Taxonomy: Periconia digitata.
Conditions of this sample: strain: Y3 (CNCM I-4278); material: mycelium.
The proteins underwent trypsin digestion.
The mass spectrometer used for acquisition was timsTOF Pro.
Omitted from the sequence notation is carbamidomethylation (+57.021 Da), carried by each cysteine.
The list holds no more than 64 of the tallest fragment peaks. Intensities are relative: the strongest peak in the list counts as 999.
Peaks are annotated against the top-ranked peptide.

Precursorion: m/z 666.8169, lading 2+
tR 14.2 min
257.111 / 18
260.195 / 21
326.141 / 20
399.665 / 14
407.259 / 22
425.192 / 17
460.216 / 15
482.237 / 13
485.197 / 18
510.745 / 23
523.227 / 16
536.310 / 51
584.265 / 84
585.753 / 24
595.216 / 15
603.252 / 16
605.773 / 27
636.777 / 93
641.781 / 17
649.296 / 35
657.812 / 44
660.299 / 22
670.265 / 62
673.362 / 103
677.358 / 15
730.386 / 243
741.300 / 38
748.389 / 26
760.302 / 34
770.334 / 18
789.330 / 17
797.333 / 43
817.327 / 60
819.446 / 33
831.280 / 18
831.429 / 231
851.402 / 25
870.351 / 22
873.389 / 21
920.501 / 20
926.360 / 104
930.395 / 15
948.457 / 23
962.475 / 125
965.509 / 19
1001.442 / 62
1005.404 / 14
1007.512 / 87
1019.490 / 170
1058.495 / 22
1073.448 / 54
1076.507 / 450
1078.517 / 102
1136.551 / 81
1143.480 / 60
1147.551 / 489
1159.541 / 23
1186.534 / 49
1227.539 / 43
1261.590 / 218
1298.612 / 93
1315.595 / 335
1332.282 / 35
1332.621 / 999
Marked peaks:
precursor	1332.621
y11	1147.551
y10	1076.507
y6	730.386
y7	831.429
y12	1261.590
y9	1019.490
y8	962.475
b10	926.360
y5	673.362
b11	1073.448
y4	536.310
b12	1186.534
precursor-H2O^2	657.812
b9	797.333
y3	407.259
y10-H2O	1058.495
y2	260.195
b7	603.252
Matches:
  ANAGGMTGHEFLK, high
Formula: C57H89N17O18S
Calculated monoisotopic mass: 1331.6292 Da
Mass error: -7.5 ppm
Source protein: non-specific serine/threonine protein kinase (PDIGIT_LOCUS13175, A0A9W4XQL0)
Protein positions: 551-563
Taxon: Periconia digitata
Precursor neutral mass: 1331.619 Da
Order not fixed by the main ion series: none